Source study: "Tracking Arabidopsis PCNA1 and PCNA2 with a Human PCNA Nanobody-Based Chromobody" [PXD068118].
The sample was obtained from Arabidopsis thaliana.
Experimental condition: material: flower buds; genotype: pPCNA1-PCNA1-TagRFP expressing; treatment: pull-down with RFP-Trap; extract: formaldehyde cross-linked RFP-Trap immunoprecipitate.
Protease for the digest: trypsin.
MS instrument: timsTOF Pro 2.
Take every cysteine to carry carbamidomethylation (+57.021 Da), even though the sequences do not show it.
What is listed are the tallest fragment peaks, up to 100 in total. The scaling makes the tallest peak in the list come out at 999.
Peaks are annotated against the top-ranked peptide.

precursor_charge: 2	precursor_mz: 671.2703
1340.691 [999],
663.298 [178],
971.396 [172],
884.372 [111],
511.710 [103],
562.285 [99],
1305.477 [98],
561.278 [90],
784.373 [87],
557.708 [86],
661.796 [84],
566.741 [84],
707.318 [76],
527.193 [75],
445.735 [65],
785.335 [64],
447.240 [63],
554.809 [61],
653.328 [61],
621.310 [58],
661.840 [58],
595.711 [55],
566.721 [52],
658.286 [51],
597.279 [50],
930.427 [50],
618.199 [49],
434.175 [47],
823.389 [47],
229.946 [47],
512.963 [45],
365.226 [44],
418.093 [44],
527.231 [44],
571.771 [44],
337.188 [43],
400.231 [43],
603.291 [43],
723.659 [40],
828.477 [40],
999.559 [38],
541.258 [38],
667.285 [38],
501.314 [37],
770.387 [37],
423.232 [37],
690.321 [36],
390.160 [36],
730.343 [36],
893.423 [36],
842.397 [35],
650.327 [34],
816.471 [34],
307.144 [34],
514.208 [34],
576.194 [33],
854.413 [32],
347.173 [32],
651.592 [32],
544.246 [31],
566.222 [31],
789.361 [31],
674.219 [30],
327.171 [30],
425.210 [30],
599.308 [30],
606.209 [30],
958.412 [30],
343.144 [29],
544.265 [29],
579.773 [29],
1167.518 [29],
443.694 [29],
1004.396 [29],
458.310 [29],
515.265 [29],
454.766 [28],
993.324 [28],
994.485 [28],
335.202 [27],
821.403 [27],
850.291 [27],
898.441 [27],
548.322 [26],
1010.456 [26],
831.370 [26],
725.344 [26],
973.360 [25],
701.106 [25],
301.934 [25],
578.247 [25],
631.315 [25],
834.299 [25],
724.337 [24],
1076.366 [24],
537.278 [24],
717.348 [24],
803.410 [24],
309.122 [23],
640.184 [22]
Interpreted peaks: y(3) at 447.240, y(4) at 561.278, y(5) at 724.337, y(6) at 884.372, y(7) at 971.396, y(8)++ at 566.222, b(5) at 618.199, y(4)-NH3 at 544.246, y(5)-NH3 at 707.318, y(6)-NH3++ at 434.175, y(8)-NH3++ at 557.708, a(3) at 343.144
Peptide call: (-17.03)-QVCSCYNNWK
Confidence in the match: 0.90
Error: -1.3 ppm | Neutral mass: 1340.526 Da | Order taken from the database: Q1-V2, N8-K10